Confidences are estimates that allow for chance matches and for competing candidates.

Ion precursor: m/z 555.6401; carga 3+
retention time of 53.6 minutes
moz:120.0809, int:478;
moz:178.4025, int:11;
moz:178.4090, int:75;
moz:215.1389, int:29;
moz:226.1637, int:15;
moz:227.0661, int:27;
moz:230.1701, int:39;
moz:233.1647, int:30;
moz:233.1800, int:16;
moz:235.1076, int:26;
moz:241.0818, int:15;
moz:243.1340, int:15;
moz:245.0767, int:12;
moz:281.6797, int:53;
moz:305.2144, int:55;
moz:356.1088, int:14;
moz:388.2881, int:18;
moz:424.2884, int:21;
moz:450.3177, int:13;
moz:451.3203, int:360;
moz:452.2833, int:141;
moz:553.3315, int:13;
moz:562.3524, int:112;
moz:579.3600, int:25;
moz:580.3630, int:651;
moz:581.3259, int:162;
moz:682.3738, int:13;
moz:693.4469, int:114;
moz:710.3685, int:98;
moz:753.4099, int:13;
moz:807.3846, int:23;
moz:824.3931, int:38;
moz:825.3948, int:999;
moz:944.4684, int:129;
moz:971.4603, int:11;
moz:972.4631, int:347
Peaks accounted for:
ion	m/z
y1	451.3203
y1^2	226.1637
y2	580.3630
y3	693.4469
b1	452.2833
b2	581.3259
b3	710.3685
b4	825.3948
b5	972.4631
y2-H2O	562.3524
y2-H2O^2	281.6797
b4-H2O	807.3846
a1	424.2884
a2	553.3315
a3	682.3738
a5	944.4684
int. IE-CO	215.1389
int. ED-H2O	227.0661
int. IE	243.1340
int. ED	245.0767
imm(F)	120.0809
whole tag	305.2144
Potential peptides:
1. [+304.2071]-FEEDFIEK[+304.2071] [near certain]
Chemical formula: C65[13C]14H119N11[15N]4O23; Explained intensity: 92%; Cleavages seen: 7 of 7; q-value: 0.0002; Protein: Sorting nexin-33 (SNX33, Q8WV41); Residues: 298-305; Taxon: Homo sapiens; Measured neutral mass: 1663.898 Da; Stretches of unproven order: none

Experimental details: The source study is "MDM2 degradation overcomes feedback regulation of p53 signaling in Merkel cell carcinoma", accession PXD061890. Sample species: Homo sapiens. The peptides come from proteins digested with trypsin. Spectra were acquired by HCD fragmentation; the instrument was Orbitrap Fusion Lumos.